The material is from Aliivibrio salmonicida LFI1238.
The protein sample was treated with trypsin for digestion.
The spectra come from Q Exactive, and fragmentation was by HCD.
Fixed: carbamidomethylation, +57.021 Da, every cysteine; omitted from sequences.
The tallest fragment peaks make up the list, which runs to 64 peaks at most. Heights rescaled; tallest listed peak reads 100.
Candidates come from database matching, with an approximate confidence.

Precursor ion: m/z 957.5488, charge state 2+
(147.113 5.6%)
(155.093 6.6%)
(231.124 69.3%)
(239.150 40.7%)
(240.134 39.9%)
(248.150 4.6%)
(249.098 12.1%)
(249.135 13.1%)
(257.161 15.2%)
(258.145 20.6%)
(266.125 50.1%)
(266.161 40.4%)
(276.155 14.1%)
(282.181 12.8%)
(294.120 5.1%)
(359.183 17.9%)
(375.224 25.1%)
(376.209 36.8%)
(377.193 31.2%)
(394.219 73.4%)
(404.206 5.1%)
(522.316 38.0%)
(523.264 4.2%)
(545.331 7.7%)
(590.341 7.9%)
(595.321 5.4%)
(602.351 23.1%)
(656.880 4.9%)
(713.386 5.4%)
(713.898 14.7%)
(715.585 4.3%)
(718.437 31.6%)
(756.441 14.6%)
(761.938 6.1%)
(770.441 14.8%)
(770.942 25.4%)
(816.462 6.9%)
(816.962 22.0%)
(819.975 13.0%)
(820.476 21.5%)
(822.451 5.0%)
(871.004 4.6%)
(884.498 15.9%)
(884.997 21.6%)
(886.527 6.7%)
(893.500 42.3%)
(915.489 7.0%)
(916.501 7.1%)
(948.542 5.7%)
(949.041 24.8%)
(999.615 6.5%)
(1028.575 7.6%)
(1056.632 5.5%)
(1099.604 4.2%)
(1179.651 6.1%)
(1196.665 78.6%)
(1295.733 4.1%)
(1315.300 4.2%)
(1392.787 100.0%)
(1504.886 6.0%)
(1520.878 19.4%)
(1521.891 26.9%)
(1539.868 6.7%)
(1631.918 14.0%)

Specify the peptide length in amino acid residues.
Residues: 18.

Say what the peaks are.
147.113  y1
276.155  y2
375.224  y3
545.331  y5
602.351  y6
915.489  y9
1028.575  y10
1099.604  y11
1196.665  y12
1295.733  y13
1392.787  y14
1520.878  y15
893.500  y17++
266.161  b2
394.219  b3
522.316  b4
718.437  b6
886.527  b8
999.615  b9
1056.632  b10
656.880  b12++
713.898  b14++
1539.868  b15
770.441  b15++
819.975  b16++
884.498  b17++
258.145  y2-H2O
713.386  y7-NH3
1631.918  y16-NH3
816.462  y16-NH3++
884.997  y17-NH3++
248.150  b2-H2O
249.135  b2-NH3
376.209  b3-H2O
377.193  b3-NH3
948.542  parent-H2O++
949.041  parent-NH3++
257.161  internal QK
266.125  internal HQ
282.181  internal PAL
595.321  internal PALGQQ
770.942  b15++ 13C
820.476  b16++ 13C
916.501  y9 13C
1521.891  y15 13C

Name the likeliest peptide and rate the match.
1. KHQKPVPALGQQGGIVEK, 99%

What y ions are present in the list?
y1, y2, y3, y5, y6, y9, y10, y11, y12, y13, y14, y15 and y17.